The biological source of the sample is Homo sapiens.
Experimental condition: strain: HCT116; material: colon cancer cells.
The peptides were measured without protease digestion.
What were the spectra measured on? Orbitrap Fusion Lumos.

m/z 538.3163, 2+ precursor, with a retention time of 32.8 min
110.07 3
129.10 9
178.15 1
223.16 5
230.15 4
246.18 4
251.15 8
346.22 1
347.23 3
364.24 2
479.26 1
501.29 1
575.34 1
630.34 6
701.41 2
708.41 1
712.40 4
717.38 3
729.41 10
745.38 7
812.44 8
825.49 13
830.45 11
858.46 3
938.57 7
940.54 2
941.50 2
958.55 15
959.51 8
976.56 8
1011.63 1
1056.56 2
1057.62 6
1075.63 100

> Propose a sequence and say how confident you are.
HLIHEVTKV (high, 99%)

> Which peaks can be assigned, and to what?
246.18	y(2)
347.23	y(3)
575.34	y(5)
712.40	y(6)
825.49	y(7)
938.57	y(8)
251.15	b(2)
364.24	b(3)
501.29	b(4)
630.34	b(5)
729.41	b(6)
830.45	b(7)
958.55	b(8)
346.22	b(3)-H2O
812.44	b(7)-H2O
940.54	b(8)-H2O
223.16	a(2)
701.41	a(6)
1075.63	p
479.26	internal IHEV
110.07	imm H